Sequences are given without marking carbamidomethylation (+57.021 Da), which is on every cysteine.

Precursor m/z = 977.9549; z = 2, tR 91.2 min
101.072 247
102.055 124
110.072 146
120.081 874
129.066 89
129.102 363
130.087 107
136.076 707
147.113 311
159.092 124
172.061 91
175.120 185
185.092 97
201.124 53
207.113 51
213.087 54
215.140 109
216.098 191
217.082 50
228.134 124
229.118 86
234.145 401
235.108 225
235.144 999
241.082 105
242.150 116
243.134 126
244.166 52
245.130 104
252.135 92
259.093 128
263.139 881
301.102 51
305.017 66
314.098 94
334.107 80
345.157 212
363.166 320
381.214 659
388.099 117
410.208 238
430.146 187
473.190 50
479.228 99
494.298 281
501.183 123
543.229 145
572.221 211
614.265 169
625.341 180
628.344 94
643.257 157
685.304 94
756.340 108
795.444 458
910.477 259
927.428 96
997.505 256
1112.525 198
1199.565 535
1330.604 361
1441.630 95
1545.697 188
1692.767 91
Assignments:
- immonium Q, 101.072
- immonium F, 120.081
- y1-H2O, 129.102
- y1-NH3, 130.087
- immonium Y, 136.076
- y1, 147.113
- internal FS-CO, 207.113
- internal SQ, 216.098
- y2, 234.145
- internal FS, 235.108
- a2, 235.144
- b2-H2O, 245.130
- b2, 263.139
- internal MSD, 334.107
- internal FSQ-H2O, 345.157
- internal FSQ, 363.166
- y3, 381.214
- b3, 410.208
- b4-H2O, 479.228
- y4, 494.298
- y5, 625.341
- b6, 756.340
- y7, 795.444
- y8, 910.477
- y9, 997.505
- y10, 1112.525
- y11, 1199.565
- y12, 1330.604
- y13-NH3, 1441.630
- y14, 1545.697
- y15, 1692.767
Call: YVFSQMSDSN[+0.9840]GLMIFSK (99%)
Mods: deamidation on N10
Elemental formula: C87H131N19O28S2
Monoisotopic mass: 1953.8852 Da
Share of listed intensity explained: 74%
Bond coverage: 13 of 16
From protein: Dystrobrevin beta (DTNB, O60941)
Protein positions: 150-166
Measured neutral mass: 1953.895 Da
Residues whose order the peaks leave open: Y1-V2, S4-Q5, G11-L12

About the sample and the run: In terms of species, the sample is from Homo sapiens. Recorded for this sample: material: kidney tissue; method: LC-MS/MS, Q Exactive HF. Digested with trypsin. Fragmentation type: HCD.